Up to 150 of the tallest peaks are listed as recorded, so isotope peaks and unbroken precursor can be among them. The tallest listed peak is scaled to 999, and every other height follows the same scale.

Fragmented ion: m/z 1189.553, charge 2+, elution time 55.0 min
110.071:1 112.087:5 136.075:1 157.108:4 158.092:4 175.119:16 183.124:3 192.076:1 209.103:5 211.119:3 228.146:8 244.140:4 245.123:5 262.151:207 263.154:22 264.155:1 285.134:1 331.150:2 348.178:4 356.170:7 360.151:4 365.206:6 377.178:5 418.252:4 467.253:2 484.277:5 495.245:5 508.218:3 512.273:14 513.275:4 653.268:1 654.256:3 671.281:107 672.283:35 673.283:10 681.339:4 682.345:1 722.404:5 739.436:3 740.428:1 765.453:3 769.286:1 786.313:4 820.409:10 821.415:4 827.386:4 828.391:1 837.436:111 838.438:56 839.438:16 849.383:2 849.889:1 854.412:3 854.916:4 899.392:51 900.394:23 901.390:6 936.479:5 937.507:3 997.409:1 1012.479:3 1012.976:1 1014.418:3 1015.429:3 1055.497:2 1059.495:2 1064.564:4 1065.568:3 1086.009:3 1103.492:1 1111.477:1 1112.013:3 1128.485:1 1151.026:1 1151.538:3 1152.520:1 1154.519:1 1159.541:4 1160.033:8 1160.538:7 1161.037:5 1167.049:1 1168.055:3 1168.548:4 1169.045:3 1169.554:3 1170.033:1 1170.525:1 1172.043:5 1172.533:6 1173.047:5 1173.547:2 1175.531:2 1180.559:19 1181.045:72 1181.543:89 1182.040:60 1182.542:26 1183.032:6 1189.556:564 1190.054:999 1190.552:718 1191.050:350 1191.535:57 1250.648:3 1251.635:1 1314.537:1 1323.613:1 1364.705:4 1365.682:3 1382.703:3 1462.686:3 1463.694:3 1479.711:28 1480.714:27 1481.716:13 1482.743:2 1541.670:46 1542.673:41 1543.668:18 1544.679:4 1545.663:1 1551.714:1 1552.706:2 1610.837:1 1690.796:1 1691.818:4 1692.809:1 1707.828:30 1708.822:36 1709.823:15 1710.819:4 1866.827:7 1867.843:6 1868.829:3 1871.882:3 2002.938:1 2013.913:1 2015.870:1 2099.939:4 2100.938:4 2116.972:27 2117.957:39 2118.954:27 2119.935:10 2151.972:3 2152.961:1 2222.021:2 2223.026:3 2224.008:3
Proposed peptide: RAHFPLDVQWNDLDYMDSR 0.99
Monoisotopic mass: 2377.0910 Da
Matched intensity: 93%
Protein match: Lysosomal alpha-glucosidase (GAA, P10253)
Species: Homo sapiens
Measured neutral mass: 2377.091 Da
Order taken from the database: R1-A2, P5-L6, V8-Q9
Labelled peaks: 110.071 H immonium; 112.087 R-NH3 immonium; 136.075 Y immonium; 157.108 y1-H2O; 158.092 y1-NH3; 175.119 y1; 209.103 int(AH); 211.119 b2-NH3; 228.146 b2; 244.140 y2-H2O; 245.123 y2-NH3; 262.151 y2; 263.154 y2 iso1; 264.155 y2 iso2; 285.134 int(HF); 348.178 b3-NH3; 356.170 int(AHF); 360.151 y3-NH3; 365.206 b3; 377.178 y3; 484.277 a4; 495.245 b4-NH3; 508.218 y4; 512.273 b4; 513.275 b4 iso1; 653.268 y5-H2O; 654.256 y5-NH3; 671.281 y5; 672.283 y5 iso1; 673.283 y5 iso2; 722.404 b6; 769.286 y6-NH3; 786.313 y6; 820.409 b7-NH3; 821.415 b7-NH3 iso1; 837.436 b7; 838.438 b7 iso1; 839.438 b7 iso2; 854.412 b14^2+; 854.916 b14^2+ iso1; 899.392 y7; 900.394 y7 iso1; 901.390 y7 iso2; 1014.418 y8; 1015.429 y8 iso1; 1064.564 b9; 1065.568 b9 iso1; 1180.559 precursor-H2O^2+; 1181.045 precursor-NH3^2+; 1181.543 precursor-NH3^2+ iso1; 1182.040 precursor-NH3^2+ iso2; 1182.542 precursor-NH3^2+ iso3; 1189.556 precursor^2+; 1190.054 precursor^2+ iso1; 1190.552 precursor^2+ iso2; 1191.050 precursor^2+ iso3; 1250.648 b10; 1314.537 y10; 1462.686 b12-NH3; 1463.694 b12-NH3 iso1; 1479.711 b12; 1480.714 b12 iso1; 1481.716 b12 iso2; 1541.670 y12; 1542.673 y12 iso1; 1543.668 y12 iso2; 1544.679 y12 iso3; 1690.796 b14-NH3; 1707.828 b14; 1708.822 b14 iso1; 1709.823 b14 iso2; 1710.819 b14 iso3; 1866.827 y15; 1867.843 y15 iso1; 2013.913 y16; 2099.939 b17-NH3; 2100.938 b17-NH3 iso1; 2116.972 b17

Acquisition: In terms of species, the sample is from Homo sapiens. How were the ions fragmented? By HCD.